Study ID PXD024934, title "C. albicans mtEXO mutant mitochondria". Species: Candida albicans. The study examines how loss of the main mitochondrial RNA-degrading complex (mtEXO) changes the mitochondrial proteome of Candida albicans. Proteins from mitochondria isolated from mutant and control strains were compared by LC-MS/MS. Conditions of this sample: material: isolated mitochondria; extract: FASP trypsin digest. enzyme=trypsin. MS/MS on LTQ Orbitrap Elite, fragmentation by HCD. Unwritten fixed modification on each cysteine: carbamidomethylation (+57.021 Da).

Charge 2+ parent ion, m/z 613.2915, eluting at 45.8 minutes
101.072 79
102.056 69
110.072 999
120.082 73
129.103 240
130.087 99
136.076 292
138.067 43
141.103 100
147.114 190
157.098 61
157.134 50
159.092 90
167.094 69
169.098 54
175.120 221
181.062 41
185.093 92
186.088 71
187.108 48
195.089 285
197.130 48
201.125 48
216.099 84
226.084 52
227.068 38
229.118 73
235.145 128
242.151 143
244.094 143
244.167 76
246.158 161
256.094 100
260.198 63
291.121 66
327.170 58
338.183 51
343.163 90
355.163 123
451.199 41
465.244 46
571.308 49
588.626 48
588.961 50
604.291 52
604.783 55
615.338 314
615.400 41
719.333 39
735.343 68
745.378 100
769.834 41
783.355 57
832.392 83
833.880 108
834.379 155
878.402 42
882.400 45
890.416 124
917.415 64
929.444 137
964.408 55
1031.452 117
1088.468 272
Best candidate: HGNGDAWLEAR (0.90)
PTMs: none
Precursor error: +4.0 ppm
Explained intensity: 32%
Bonds covered: 3 of 10
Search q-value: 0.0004
Protein match: Heat shock protein SSC1, mitochondrial (SSC1, P83784)
Residues: 125-135
Peak assignments: 102.06 is immonium E, 110.07 is immonium H, 159.09 is immonium W, 167.09 is a2, 175.12 is y1, 195.09 is b2, 244.09 is internal GDA, 246.16 is y2, 291.12 is b3-H2O, 604.29 is p-H2O++, 604.78 is p-NH3++